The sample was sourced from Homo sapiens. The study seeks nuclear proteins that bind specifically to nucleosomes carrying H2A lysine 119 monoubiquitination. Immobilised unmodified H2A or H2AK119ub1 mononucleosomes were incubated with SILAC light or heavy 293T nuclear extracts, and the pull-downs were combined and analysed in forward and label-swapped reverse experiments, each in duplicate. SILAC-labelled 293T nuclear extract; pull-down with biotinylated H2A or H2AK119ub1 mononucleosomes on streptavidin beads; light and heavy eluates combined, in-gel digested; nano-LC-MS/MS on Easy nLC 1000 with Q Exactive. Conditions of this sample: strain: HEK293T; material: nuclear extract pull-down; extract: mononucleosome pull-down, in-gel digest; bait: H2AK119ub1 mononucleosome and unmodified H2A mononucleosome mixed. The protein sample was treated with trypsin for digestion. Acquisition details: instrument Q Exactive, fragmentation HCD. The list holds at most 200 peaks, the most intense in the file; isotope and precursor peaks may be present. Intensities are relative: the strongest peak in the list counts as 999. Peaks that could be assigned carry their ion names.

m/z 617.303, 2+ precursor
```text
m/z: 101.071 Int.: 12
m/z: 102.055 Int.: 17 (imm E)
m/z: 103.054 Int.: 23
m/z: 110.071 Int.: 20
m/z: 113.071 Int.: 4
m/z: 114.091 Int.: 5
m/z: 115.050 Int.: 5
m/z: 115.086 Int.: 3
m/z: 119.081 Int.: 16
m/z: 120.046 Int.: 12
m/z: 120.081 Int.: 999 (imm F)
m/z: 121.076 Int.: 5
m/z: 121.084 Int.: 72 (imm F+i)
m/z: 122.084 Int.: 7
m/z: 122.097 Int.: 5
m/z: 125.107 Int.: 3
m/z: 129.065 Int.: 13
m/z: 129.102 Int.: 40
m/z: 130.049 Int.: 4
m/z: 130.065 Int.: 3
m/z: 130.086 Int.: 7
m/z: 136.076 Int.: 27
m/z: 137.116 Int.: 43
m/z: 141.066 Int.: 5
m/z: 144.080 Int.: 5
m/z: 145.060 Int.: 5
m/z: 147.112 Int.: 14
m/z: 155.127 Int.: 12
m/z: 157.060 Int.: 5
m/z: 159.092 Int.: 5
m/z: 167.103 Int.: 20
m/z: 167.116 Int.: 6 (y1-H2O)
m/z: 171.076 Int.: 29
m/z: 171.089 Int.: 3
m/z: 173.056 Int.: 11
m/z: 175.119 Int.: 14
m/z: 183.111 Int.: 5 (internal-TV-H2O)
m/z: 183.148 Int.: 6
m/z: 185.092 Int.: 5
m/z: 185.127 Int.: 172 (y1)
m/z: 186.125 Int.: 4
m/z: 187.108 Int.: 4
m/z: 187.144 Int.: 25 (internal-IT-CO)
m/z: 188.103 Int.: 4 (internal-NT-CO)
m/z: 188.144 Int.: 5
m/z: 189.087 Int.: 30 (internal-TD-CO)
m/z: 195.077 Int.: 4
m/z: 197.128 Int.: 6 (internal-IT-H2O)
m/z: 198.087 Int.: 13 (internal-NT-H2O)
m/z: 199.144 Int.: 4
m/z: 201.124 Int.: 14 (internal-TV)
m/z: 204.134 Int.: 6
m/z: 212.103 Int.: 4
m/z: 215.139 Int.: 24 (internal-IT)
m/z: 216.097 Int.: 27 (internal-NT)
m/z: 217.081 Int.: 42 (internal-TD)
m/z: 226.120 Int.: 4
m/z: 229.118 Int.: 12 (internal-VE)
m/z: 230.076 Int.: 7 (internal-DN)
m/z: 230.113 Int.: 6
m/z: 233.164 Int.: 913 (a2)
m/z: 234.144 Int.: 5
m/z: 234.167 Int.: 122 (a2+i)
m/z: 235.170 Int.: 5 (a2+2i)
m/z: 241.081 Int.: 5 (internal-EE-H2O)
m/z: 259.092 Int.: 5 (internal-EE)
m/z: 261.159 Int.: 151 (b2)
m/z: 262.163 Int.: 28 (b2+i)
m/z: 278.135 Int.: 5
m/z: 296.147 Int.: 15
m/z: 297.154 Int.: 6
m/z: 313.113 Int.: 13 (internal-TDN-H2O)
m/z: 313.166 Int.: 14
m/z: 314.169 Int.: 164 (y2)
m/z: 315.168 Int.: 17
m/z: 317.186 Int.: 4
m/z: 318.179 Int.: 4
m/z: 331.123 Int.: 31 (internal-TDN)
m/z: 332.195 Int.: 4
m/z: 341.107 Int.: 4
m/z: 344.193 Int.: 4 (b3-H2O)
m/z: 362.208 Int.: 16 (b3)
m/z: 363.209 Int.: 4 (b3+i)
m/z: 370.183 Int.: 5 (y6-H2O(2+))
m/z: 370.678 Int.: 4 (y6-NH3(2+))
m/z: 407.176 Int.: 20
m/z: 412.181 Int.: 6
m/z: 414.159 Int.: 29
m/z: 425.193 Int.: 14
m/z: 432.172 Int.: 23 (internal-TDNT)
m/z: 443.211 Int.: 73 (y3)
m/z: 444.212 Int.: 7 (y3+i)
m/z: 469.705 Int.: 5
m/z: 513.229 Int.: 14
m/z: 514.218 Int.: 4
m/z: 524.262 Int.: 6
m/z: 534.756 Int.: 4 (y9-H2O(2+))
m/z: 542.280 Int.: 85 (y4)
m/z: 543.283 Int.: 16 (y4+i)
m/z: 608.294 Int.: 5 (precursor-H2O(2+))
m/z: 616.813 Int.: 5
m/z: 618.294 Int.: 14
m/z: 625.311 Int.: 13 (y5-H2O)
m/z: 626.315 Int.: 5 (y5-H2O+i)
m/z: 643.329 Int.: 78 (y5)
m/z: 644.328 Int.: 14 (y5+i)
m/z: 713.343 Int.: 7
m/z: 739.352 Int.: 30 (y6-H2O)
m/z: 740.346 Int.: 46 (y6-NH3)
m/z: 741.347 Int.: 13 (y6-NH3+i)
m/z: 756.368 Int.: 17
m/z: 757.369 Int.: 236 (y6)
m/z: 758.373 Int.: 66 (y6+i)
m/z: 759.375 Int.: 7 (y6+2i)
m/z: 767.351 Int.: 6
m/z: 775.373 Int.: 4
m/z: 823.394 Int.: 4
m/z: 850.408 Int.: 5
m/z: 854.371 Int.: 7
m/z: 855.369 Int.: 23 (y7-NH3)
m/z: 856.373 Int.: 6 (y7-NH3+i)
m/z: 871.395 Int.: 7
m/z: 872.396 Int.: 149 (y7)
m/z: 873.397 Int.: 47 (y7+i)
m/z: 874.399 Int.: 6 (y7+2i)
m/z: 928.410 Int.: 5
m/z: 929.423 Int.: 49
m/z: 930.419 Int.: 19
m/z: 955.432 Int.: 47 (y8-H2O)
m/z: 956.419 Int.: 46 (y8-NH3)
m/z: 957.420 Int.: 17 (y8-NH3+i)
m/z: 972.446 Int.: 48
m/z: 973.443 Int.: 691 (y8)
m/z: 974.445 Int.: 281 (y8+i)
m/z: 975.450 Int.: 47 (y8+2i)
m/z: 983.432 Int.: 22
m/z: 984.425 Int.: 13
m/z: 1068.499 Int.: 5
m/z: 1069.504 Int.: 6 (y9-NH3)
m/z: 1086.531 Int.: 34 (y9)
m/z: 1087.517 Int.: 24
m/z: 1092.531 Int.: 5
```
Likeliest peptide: FITDNTVEER(+10)
Confidence in the match: 99%
Elemental formula: C46[13C]6H82N10[15N]4O20 | Matched intensity: 85% | Bond coverage: 9 of 9 | Species: Homo sapiens | Neutral mass: 1232.591 Da